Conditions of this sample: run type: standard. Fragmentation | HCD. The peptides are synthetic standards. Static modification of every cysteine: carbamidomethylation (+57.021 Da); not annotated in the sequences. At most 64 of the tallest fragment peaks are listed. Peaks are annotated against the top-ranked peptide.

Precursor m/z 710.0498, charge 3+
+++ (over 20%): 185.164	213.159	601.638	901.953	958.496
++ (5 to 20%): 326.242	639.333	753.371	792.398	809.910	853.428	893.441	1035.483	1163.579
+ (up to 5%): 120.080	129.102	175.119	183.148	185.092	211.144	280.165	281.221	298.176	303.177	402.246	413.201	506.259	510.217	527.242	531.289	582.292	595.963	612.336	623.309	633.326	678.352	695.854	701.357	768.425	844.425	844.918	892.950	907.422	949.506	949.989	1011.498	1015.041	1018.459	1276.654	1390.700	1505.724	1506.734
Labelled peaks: y1 +R (175.119) | y2 +Q (303.177) | y3 +V (402.246) | y4 +E (531.289) | y5 +F (678.352) | y6 +N (792.398) | y7 +D (907.422) | y8 +Q (1035.483) | y9 +K (1163.579) | y9++ (582.292) | y10 +I (1276.654) | y11 +N (1390.700) | y11++ (695.854) | y12 +D (1505.724) | y12++ (753.371) | y13++ +I (809.910) | y14++ +S (853.428) | y15++ +P (901.953) | y15+++ (601.638) | y16++ +L (958.496) | y16+++ (639.333) | y17++ +I (1015.041) | b2 +VI (213.159) | b3 +L (326.242) | y8-NH3 (1018.459) | y14-H2O++ (844.425) | y14-NH3++ (844.918) | y15-H2O++ (892.950) | y15-NH3++ (893.441) | y16-NH3++ (949.989) | a2 (185.164) | int. LP-CO (183.148) | int. PS (185.092) | int. LP (211.144) | int. LPS-H2O (280.165) | int. LPS (298.176) | int. PSID (413.201) | int. PSIDN (527.242) | imm. F (120.080) | y12 isotope (1506.734)
Putative IDs:
1) VILPSIDNIKQDNFEVQR - confident
Mods: none; Elemental formula: C94H154N26O30; Matched intensity: 95%; Backbone bonds with an ion: 17 of 17; Precursor neutral mass: 2127.128 Da; Order not fixed by the main ion series: none